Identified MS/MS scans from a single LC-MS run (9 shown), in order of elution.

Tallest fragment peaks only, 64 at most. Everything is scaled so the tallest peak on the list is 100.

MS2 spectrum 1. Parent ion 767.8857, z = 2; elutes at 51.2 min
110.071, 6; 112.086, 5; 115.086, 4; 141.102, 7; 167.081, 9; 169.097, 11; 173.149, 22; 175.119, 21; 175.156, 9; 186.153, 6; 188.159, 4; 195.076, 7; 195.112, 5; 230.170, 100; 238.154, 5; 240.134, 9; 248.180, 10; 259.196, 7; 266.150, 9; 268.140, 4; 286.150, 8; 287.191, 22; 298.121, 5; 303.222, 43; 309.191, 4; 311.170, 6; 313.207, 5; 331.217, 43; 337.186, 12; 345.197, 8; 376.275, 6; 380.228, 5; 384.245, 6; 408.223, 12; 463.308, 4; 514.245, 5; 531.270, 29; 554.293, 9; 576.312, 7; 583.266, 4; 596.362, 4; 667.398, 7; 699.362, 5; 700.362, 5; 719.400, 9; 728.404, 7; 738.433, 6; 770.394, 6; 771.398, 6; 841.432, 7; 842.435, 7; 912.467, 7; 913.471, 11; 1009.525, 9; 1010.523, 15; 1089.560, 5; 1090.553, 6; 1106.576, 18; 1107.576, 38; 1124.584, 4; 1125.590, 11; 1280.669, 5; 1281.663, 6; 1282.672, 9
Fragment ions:
| m/z | ion |
|---|---|
| 112.086 | imm(R-NH3) |
| 175.119 | y(1) |
| 230.170 | tag ion |
| 240.134 | internal-PAA |
| 266.150 | internal-PPA |
| 286.150 | y(2)-NH3 |
| 303.222 | a(1) |
| 311.170 | internal-PAAA |
| 331.217 | b(1) |
| 337.186 | internal-PPAA |
| 408.223 | internal-PPAAA |
| 514.245 | y(4)-NH3 |
| 531.270 | y(4) |
| 596.362 | b(4) |
| 667.398 | b(5) |
| 699.362 | y(6)-H3PO4 |
| 738.433 | b(6) |
| 770.394 | y(7)-H3PO4 |
| 841.432 | y(8)-H3PO4 |
| 842.435 | y(8)-H3PO4 isotope |
| 912.467 | y(9)-H3PO4 |
| 1009.525 | y(10)-H3PO4 |
| 1106.576 | y(11)-H3PO4 |
Candidate: [TMT6plex]-TPPAAAVS[Phospho]PMQR
Confidence: confident, 99%
Mods: a TMT 6/10/11-plex tag on the N-terminus and phosphorylation on S8; Formula: C60[13C]4H109N17[15N]O21PS; Cleavages seen: 6 of 11; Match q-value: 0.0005; Order taken from the database: P2-A4, V7-S8, P9-Q11

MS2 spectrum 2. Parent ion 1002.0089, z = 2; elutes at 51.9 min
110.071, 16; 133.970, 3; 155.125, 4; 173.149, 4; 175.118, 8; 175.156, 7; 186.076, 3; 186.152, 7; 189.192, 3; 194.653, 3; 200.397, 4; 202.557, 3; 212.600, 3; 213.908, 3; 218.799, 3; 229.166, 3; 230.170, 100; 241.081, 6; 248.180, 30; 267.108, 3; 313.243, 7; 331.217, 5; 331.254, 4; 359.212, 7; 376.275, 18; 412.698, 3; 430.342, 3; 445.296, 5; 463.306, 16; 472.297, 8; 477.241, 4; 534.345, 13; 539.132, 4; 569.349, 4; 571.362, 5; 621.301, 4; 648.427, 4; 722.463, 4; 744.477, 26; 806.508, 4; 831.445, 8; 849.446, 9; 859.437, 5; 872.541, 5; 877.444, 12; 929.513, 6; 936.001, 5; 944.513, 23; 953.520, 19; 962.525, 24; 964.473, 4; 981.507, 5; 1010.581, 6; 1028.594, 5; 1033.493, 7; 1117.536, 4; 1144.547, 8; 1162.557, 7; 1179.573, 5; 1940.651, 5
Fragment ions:
| m/z | ion |
|---|---|
| 230.170 | tag ion |
| 241.081 | b(2)-H2O |
| 376.275 | y(1) |
| 445.296 | y(2)-H2O |
| 463.306 | y(2) |
| 534.345 | y(3) |
| 744.477 | y(5) |
| 849.446 | a(6) |
| 859.437 | b(6)-H2O |
| 872.541 | y(6) |
| 877.444 | b(6) |
| 964.473 | b(7) |
| 1028.594 | y(8)-H3PO4 |
| 1033.493 | b(8)-H3PO4 |
Candidate: [Acetyl]-SESSSK[TMT6plex]SS[Phospho]QPLASK[TMT6plex]
Confidence: confident, 98%
Mods: acetylation on the N-terminus, a TMT 6/10/11-plex tag on K6, phosphorylation on S8 and a TMT 6/10/11-plex tag on K14; Formula: C75[13C]8H142N19[15N]2O33P; Cleavages seen: 7 of 13; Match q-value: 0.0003; Order taken from the database: S1-K6, P10-L11

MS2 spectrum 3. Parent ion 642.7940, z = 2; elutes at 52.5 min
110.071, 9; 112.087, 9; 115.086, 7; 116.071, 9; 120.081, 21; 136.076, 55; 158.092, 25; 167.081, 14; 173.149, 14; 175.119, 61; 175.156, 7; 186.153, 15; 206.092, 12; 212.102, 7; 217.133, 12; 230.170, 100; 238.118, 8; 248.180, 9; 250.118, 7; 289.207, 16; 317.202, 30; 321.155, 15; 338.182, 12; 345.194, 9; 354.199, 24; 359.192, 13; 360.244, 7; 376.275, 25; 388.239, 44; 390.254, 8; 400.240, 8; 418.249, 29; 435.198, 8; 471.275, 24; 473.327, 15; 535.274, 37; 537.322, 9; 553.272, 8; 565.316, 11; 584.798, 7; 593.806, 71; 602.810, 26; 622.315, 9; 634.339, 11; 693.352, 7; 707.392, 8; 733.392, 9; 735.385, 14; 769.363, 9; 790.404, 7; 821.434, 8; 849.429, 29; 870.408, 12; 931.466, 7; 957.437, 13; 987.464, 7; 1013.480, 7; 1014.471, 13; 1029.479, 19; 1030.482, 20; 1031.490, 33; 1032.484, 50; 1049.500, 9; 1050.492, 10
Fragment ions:
| m/z | ion |
|---|---|
| 112.087 | imm(R-NH3) |
| 120.081 | imm(F) |
| 136.076 | imm(Y) |
| 158.092 | y(1)-NH3 |
| 175.119 | y(1) |
| 230.170 | tag ion |
| 289.207 | a(1) |
| 317.202 | b(1) |
| 321.155 | y(2)-NH3 |
| 338.182 | y(2) |
| 390.254 | a(2) |
| 400.240 | b(2)-H2O |
| 418.249 | b(2) |
| 435.198 | y(3)-NH3 |
| 537.322 | a(3) |
| 553.272 | y(4) |
| 565.316 | b(3) |
| 593.806 | precursor-H3PO4++ |
| 634.339 | b(4)-H3PO4 |
| 735.385 | b(5)-H3PO4 |
| 769.363 | y(6)-H3PO4 |
| 849.429 | b(6)-H3PO4 |
| 870.408 | y(7)-H3PO4 |
Candidate: [TMT6plex]-STFS[Phospho]TNYR
Confidence: fairly confident, 95%
Mods: a TMT 6/10/11-plex tag on the N-terminus and phosphorylation on S4; Formula: C50[13C]4H83N13[15N]O20P; Cleavages seen: 6 of 7; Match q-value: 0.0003; Order taken from the database: T5-N6

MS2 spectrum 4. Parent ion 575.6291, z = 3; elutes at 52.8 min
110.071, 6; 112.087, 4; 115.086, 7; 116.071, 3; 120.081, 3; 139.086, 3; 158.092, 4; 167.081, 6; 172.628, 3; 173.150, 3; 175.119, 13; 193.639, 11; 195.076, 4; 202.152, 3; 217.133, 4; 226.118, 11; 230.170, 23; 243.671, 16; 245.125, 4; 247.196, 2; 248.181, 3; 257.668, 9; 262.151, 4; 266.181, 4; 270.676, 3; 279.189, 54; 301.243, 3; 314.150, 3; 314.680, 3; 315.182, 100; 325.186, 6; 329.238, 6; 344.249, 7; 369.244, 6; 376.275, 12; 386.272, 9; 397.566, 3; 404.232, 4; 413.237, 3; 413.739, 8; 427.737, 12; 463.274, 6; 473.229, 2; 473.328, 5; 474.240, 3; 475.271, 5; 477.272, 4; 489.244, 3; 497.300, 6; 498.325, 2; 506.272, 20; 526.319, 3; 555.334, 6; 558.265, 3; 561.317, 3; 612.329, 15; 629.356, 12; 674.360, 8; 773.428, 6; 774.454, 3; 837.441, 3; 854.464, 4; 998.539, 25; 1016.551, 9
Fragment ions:
| m/z | ion |
|---|---|
| 112.087 | imm(R-NH3) |
| 120.081 | imm(F) |
| 158.092 | y(1)-NH3 |
| 175.119 | y(1) |
| 193.639 | b(1)++ |
| 226.118 | internal-PQ |
| 230.170 | tag ion |
| 245.125 | y(2)-NH3 |
| 257.668 | b(2)++ |
| 262.151 | y(2) |
| 315.182 | b(3)++ |
| 325.186 | internal-PQV |
| 386.272 | b(1) |
| 427.737 | b(5)++ |
| 477.272 | b(6)++ |
| 489.244 | y(4)-NH3 |
| 497.300 | b(2)-NH3 |
| 506.272 | y(4) |
| 561.317 | b(8)-H3PO4++ |
| 612.329 | b(3)-NH3 |
| 629.356 | b(3) |
| 674.360 | y(6)-H3PO4 |
| 773.428 | y(7)-H3PO4 |
| 837.441 | b(5)-NH3 |
| 854.464 | b(5) |
| 998.539 | y(9)-H3PO4 |
Candidate: [TMT6plex]-RQDPQVVS[Phospho]PFSR
Confidence: confident, 99%
Mods: a TMT 6/10/11-plex tag on the N-terminus and phosphorylation on S8; Formula: C69[13C]4H119N21[15N]O24P; Cleavages seen: 8 of 11; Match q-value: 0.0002; Order taken from the database: P4-Q5, V7-S8, P9-F10

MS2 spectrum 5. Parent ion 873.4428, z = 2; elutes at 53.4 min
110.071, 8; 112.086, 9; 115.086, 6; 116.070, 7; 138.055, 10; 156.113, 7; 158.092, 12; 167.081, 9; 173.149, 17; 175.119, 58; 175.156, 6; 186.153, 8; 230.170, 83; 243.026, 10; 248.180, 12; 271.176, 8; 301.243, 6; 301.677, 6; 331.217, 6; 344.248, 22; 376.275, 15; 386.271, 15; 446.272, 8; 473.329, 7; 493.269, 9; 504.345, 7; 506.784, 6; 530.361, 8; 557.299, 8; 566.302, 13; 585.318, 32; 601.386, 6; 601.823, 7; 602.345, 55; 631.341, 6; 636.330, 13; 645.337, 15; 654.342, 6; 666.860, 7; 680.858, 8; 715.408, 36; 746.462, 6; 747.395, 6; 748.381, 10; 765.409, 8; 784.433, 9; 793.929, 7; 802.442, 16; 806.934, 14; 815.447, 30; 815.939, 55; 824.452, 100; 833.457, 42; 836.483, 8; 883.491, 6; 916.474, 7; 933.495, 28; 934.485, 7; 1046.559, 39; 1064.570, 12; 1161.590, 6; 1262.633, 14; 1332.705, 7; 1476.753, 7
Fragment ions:
| m/z | ion |
|---|---|
| 112.086 | imm(R-NH3) |
| 158.092 | y(1)-NH3 |
| 175.119 | y(1) |
| 230.170 | tag ion |
| 271.176 | y(2)-NH3 |
| 386.271 | b(1) |
| 446.272 | y(4) |
| 566.302 | b(8)-H3PO4++ |
| 585.318 | b(3)-NH3 |
| 601.823 | b(9)-H3PO4++ |
| 602.345 | b(3) |
| 645.337 | b(10)-H3PO4++ |
| 680.858 | b(11)-H3PO4++ |
| 715.408 | y(7) |
| 747.395 | b(4)-H2O |
| 748.381 | b(4)-NH3 |
| 765.409 | b(4) |
| 784.433 | y(8)-H3PO4 |
| 824.452 | precursor-H3PO4++ |
| 883.491 | y(9)-H3PO4 |
| 933.495 | b(6)-H3PO4 |
| 1046.559 | y(10)-H3PO4 |
| 1161.590 | y(11)-H3PO4 |
| 1262.633 | y(12)-H3PO4 |
Candidate: [TMT6plex]-RTDYVS[Phospho]PTASALR
Confidence: confident, 98%
Mods: a TMT 6/10/11-plex tag on the N-terminus and phosphorylation on S6; Formula: C69[13C]4H122N20[15N]O26P; Cleavages seen: 6 of 12; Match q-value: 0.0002; Order taken from the database: T2-D3, V5-S6, P7-A9, S10-L12

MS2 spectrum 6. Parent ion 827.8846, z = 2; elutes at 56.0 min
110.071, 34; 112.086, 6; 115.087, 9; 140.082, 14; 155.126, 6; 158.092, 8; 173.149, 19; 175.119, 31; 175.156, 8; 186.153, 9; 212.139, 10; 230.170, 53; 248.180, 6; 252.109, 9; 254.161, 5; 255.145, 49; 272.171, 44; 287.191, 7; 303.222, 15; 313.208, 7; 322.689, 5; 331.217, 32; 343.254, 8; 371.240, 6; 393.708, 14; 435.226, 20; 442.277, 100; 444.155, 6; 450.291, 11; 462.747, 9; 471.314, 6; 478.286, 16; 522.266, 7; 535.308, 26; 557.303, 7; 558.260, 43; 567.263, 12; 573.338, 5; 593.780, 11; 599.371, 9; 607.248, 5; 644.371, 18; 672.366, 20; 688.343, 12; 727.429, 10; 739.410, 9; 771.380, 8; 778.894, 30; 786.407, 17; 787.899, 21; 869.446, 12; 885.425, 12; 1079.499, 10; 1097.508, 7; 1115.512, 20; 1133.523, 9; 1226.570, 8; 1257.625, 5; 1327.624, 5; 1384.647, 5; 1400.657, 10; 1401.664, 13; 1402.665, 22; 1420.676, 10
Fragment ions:
| m/z | ion |
|---|---|
| 110.071 | imm(H) |
| 112.086 | imm(R-NH3) |
| 158.092 | y(1)-NH3 |
| 175.119 | y(1) |
| 230.170 | tag ion |
| 252.109 | internal-HN |
| 254.161 | y(2)-H2O |
| 255.145 | y(2)-NH3 |
| 272.171 | y(2) |
| 303.222 | a(1) |
| 331.217 | b(1) |
| 371.240 | y(3) |
| 435.226 | b(6)-H3PO4++ |
| 442.277 | y(4) |
| 450.291 | a(2) |
| 478.286 | b(2) |
| 535.308 | b(3) |
| 557.303 | y(5) |
| 558.260 | b(8)-H3PO4++ |
| 593.780 | b(9)-H3PO4++ |
| 607.248 | b(8)++ |
| 644.371 | a(4) |
| 672.366 | b(4) |
| 688.343 | y(6) |
| 771.380 | y(7)-H3PO4 |
| 778.894 | precursor-H3PO4++ |
| 786.407 | b(5) |
| 869.446 | b(6)-H3PO4 |
| 885.425 | y(8)-H3PO4 |
| 1079.499 | y(10)-H3PO4 |
| 1115.512 | b(8)-H3PO4 |
| 1226.570 | y(11)-H3PO4 |
Candidate: [TMT6plex]-TFGHNT[Phospho]MDAVPR
Confidence: confident, 99%
Mods: a TMT 6/10/11-plex tag on the N-terminus and phosphorylation on T6; Formula: C65[13C]4H109N19[15N]O23PS; Cleavages seen: 11 of 11; Order taken from the database: none

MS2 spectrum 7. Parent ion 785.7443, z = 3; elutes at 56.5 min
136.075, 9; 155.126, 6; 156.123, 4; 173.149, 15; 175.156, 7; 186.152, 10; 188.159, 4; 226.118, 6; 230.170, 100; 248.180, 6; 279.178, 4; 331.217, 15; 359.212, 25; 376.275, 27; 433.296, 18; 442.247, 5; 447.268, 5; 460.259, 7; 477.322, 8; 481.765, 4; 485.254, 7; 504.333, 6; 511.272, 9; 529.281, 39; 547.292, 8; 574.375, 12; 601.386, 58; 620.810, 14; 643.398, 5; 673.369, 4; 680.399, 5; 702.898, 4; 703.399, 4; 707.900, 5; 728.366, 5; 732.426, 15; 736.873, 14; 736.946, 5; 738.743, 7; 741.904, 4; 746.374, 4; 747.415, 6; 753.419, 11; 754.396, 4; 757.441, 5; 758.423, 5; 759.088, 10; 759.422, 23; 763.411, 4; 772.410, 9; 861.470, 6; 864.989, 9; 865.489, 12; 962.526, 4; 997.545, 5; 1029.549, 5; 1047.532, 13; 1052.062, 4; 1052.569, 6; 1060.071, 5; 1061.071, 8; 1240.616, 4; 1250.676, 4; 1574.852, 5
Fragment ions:
| m/z | ion |
|---|---|
| 226.118 | internal-PAG |
| 230.170 | tag ion |
| 331.217 | a(1) |
| 359.212 | b(1) |
| 376.275 | y(1) |
| 433.296 | y(2) |
| 442.247 | b(2)-H2O |
| 460.259 | b(2) |
| 504.333 | y(3) |
| 529.281 | b(3)-H3PO4 |
| 601.386 | y(4) |
| 643.398 | internal-VK[TMT6plex]GE |
| 673.369 | internal-K[TMT6plex]GEE |
| 702.898 | y(9)++ |
| 703.399 | y(9)++ isotope |
| 732.426 | y(5) |
| 754.396 | b(5)-H3PO4 |
| 763.411 | b(10)-H3PO4++ |
| 861.470 | y(6) |
| 864.989 | y(12)++ |
| 865.489 | y(12)++ isotope |
| 1047.532 | y(8) |
Candidate: [TMT6plex]-ETS[Phospho]PQVK[TMT6plex]GEEMPAGK[TMT6plex]
Confidence: confident, 99%
Mods: a TMT 6/10/11-plex tag on the N-terminus, phosphorylation on S3, a TMT 6/10/11-plex tag on K7 and a TMT 6/10/11-plex tag on K15; Formula: C90[13C]12H171N21[15N]3O34PS; Cleavages seen: 11 of 14; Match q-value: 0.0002; Order taken from the database: P4-V6, G8-E9

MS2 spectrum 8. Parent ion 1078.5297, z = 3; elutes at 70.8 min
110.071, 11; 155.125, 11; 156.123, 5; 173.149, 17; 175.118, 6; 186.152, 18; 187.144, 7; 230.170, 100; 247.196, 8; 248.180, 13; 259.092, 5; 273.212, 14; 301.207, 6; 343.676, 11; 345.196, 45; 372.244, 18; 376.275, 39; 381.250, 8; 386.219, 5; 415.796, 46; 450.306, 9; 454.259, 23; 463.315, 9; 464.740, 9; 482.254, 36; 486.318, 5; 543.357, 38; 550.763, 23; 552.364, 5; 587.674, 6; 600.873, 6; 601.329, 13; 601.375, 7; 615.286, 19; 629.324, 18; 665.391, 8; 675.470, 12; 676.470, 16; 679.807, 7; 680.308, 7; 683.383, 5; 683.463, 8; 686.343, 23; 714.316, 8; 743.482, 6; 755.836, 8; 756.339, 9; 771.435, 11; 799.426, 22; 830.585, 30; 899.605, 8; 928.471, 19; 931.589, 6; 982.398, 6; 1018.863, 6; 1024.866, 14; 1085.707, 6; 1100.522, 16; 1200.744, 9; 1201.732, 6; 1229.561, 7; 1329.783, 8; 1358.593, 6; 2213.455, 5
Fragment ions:
| m/z | ion |
|---|---|
| 110.071 | imm(H) |
| 230.170 | tag ion |
| 259.092 | internal-EE |
| 343.676 | b(4)++ |
| 345.196 | b(1) |
| 376.275 | y(1) |
| 415.796 | y(3)++ |
| 450.306 | y(4)-H3PO4++ |
| 454.259 | a(2) |
| 464.740 | b(6)++ |
| 482.254 | b(2) |
| 543.357 | y(6)-H3PO4++ |
| 550.763 | b(8)++ |
| 600.873 | y(7)-H3PO4++ |
| 601.329 | a(3) |
| 601.375 | y(7)-H3PO4++ isotope |
| 615.286 | b(9)++ |
| 629.324 | b(3) |
| 665.391 | y(8)-H3PO4++ |
| 679.807 | b(10)++ |
| 680.308 | b(10)++ isotope |
| 686.343 | b(4) |
| 714.316 | b(11)-H2O++ |
| 771.435 | a(5) |
| 799.426 | b(5) |
| 830.585 | y(3) |
| 899.605 | y(4)-H3PO4 |
| 928.471 | b(6) |
| 1085.707 | y(6)-H3PO4 |
| 1100.522 | b(8) |
| 1200.744 | y(7)-H3PO4 |
| 1229.561 | b(9) |
| 1329.783 | y(8)-H3PO4 |
| 1358.593 | b(10) |
Candidate: [TMT6plex]-DHFGLEGDEESTM[Oxidation]LEDSVS[Phospho]PK[TMT6plex]K[TMT6plex]
Confidence: fairly confident, 90%
Mods: a TMT 6/10/11-plex tag on the N-terminus, oxidation on M13, phosphorylation on S19, a TMT 6/10/11-plex tag on K21 and a TMT 6/10/11-plex tag on K22; Formula: C127[13C]12H221N29[15N]3O51PS; Cleavages seen: 11 of 21; Order taken from the database: G7-D8, S11-S19, P20-K21

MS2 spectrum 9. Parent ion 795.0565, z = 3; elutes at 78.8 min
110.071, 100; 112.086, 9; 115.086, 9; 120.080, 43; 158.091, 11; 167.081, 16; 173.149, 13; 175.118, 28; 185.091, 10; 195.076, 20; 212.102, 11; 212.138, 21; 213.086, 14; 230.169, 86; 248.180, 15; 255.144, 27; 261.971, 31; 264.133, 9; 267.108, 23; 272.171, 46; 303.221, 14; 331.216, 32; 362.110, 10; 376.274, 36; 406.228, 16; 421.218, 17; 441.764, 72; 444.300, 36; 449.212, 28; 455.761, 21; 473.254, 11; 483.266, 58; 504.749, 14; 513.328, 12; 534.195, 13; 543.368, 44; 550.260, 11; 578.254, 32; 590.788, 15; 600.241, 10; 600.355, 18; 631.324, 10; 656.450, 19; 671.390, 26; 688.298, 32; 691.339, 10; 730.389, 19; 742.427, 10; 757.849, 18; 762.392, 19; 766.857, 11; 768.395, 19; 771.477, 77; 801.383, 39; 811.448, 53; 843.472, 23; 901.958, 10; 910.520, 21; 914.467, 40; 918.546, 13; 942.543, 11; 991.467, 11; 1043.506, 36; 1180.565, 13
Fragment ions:
| m/z | ion |
|---|---|
| 112.086 | imm(R-NH3) |
| 120.080 | imm(F) |
| 158.091 | y(1)-NH3 |
| 175.118 | y(1) |
| 230.169 | tag ion |
| 255.144 | y(2)-NH3 |
| 272.171 | y(2) |
| 303.221 | a(1) |
| 331.216 | b(1) |
| 444.300 | b(2) |
| 483.266 | y(4) |
| 504.749 | y(9)-H3PO4++ |
| 543.368 | b(3) |
| 656.450 | b(4) |
| 757.849 | y(13)-H3PO4++ |
| 762.392 | precursor-H3PO4+++ |
| 771.477 | b(5) |
| 901.958 | b(14)-H3PO4++ |
| 918.546 | b(6) |
Candidate: [TMT6plex]-TLVLDFETEGERNS[Phospho]PNPR
Confidence: confident, 98%
Mods: a TMT 6/10/11-plex tag on the N-terminus and phosphorylation on S14; Formula: C96[13C]4H161N27[15N]O37P; Cleavages seen: 9 of 17; Order taken from the database: E7-S14, P15-N16

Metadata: Sample species: Homo sapiens. The digestion used trypsin. Analysis was carried out on Q Exactive.